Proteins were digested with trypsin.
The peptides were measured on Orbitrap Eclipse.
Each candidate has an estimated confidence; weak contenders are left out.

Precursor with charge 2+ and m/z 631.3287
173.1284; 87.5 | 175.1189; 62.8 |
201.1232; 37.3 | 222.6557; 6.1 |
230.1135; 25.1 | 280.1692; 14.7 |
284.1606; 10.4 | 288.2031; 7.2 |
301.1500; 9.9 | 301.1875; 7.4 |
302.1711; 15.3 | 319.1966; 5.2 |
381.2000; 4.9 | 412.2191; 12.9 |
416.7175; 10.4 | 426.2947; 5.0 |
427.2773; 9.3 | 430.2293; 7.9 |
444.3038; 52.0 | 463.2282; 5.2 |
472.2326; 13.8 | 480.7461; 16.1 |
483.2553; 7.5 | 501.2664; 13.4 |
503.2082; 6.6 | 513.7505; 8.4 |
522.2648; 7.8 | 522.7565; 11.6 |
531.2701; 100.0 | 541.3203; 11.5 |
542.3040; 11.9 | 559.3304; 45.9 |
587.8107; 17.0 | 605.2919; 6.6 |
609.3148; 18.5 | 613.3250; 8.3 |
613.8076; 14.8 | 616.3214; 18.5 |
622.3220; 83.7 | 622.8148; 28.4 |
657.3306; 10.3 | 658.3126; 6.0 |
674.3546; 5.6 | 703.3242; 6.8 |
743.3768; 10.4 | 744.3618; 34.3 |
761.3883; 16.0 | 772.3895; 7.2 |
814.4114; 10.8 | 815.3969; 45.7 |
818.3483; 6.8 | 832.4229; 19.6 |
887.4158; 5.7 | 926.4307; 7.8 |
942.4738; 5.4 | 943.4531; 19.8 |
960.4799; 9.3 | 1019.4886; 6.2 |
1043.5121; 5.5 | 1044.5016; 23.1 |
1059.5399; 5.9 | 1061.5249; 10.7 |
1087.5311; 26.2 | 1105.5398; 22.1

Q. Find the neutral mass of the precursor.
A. 1260.643 Da, obtained as 2 × (m/z − 1.00728).

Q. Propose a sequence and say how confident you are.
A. SLTQASDDLRR, very high, 99%

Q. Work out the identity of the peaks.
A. a2 = 173.1284; y1 = 175.1189; b2 = 201.1232; internal TQ = 230.1135; b3-H2O = 284.1606; internal TQA = 301.1500; b3 = 302.1711; y6++ = 381.2000; b4-H2O = 412.2191; y7++ = 416.7175; y3-H2O = 426.2947; y3-NH3 = 427.2773; b4 = 430.2293; y3 = 444.3038; y8-NH3++ = 472.2326; y8++ = 480.7461; b5-H2O = 483.2553; b5 = 501.2664; y9-H2O++ = 522.2648; y9-NH3++ = 522.7565; y9++ = 531.2701; y4-H2O = 541.3203; y4-NH3 = 542.3040; y4 = 559.3304; y10++ = 587.8107; p-H2O++ = 622.3220; p-NH3++ = 622.8148; y5-NH3 = 657.3306; y5 = 674.3546; b7 = 703.3242; y6-H2O = 743.3768; y6-NH3 = 744.3618; y6 = 761.3883; y7-H2O = 814.4114; y7-NH3 = 815.3969; b8 = 818.3483; y7 = 832.4229; y8-H2O = 942.4738; y8-NH3 = 943.4531; y8 = 960.4799; y9-H2O = 1043.5121; y9-NH3 = 1044.5016; a10 = 1059.5399; y9 = 1061.5249; b10 = 1087.5311

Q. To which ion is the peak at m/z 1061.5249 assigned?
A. m/z 1061.5249 = y9; the last 9 residues (TQASDDLRR), charge 1+.

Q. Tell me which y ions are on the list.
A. y1, y3, y4, y5, y6, y7, y8, y9 and y10.

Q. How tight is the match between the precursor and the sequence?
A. Against the calculated m/z of 631.3284, the error is +0.5 ppm.